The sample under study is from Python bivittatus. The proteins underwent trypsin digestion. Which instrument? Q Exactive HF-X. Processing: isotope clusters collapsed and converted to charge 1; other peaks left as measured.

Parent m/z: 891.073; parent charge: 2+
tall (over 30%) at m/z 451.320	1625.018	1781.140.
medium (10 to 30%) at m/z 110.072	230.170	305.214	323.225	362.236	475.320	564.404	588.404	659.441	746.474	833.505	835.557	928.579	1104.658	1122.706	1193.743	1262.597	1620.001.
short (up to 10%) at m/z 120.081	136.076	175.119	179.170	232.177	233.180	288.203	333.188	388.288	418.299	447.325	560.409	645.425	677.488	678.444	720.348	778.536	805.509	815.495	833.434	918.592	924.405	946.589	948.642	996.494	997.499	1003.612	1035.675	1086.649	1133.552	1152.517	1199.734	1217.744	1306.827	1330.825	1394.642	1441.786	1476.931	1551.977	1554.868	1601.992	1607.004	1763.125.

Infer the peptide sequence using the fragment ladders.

The 2+ precursor ion, m/z 891.073, has neutral mass 1780.131 Da.

y fragments, read from the C-terminus, starting with one water and one proton (19.018):
y1 451.320: +432.302 = K(+304.21)
y2 564.404: +113.084 = L/I
y3 677.488: +113.084 = L/I
y4 778.536: +101.048 = T
y5 835.557: +57.021 = G
y6 948.642: +113.085 = L/I
y7 1035.675: +87.033 = S
y8 1122.706: +87.031 = S
y9 1193.743: +71.037 = A
y10 1306.827: +113.084 = L/I
Whole peptide (MH+) minus the last y ion: 474.31 = a gap (could be A + V, or G + L/I, after taking off the terminal +304.21, in either order)

Series: b; read from: N-terminus; start: a proton (1.007):
b1 362.236: +361.229 = G with the terminal +304.21
b2 475.320: +113.084 = L/I
b3 588.404: +113.084 = L/I
b4 659.441: +71.037 = A
b5 746.474: +87.033 = S
b6 833.505: +87.031 = S
b7 946.589: +113.084 = L/I
b8 1003.612: +57.023 = G
b9 1104.658: +101.046 = T
b10 1217.744: +113.086 = L/I
b11 1330.825: +113.081 = L/I
The last b ion falls 432.30 short of MH+ minus water, which corresponds to K(+304.21)

Spectrum assigned to (tmtpro)-GIIASSIGTILK(tmtpro) (calc. 1780.132 Da). These steps cannot tell L from I.

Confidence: 99%
Peak labels:
mz,ion
305.214,intact tag
362.236,b1
447.325,a2
451.320,y1
475.320,b2
560.409,a3
564.404,y2
588.404,b3
659.441,b4
677.488,y3
746.474,b5
778.536,y4
805.509,a6
815.495,b6-H2O
833.505,b6
835.557,y5
918.592,a7
928.579,b7-H2O
946.589,b7
948.642,y6
1003.612,b8
1035.675,y7
1086.649,b9-H2O
1104.658,b9
1122.706,y8
1193.743,y9
1199.734,b10-H2O
1217.744,b10
1306.827,y10
1330.825,b11
1781.140,p